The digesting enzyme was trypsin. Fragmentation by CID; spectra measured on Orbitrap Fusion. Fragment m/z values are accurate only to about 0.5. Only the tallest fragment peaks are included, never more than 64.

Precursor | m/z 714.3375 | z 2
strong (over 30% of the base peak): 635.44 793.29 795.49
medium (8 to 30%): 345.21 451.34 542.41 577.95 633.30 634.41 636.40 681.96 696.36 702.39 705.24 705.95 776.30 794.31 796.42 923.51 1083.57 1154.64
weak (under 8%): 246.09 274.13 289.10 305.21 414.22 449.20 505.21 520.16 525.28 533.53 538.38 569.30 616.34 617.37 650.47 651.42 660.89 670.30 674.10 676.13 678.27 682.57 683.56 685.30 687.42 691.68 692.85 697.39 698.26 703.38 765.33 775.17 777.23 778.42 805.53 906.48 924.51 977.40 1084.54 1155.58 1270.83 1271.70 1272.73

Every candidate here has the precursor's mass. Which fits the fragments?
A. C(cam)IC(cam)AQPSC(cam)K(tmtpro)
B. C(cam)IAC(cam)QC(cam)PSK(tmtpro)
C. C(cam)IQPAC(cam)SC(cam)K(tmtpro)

Option B, C(cam)IAC(cam)QC(cam)PSK(tmtpro). Matches (b and y ions) = 11 for A, 16 for B and 7 for C.

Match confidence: high, 99%
Peak assignments: 246.09 is a2, 274.13 is b2, 345.21 is b3, 451.34 is y1, 505.21 is b4, 538.38 is y2, 542.41 is y6++, 577.95 is y7++, 616.34 is b5-NH3, 633.30 is b5, 635.44 is y3, 636.40 is y3 13C, 705.24 is prec-H2O++, 765.33 is a6, 776.30 is b6-NH3, 777.23 is b6-NH3 13C, 793.29 is b6, 794.31 is b6 13C, 795.49 is y4, 796.42 is y4 13C, 906.48 is y5-NH3, 923.51 is y5, 924.51 is y5 13C, 977.40 is b8, 1083.57 is y6, 1084.54 is y6 13C, 1154.64 is y7, 1155.58 is y7 13C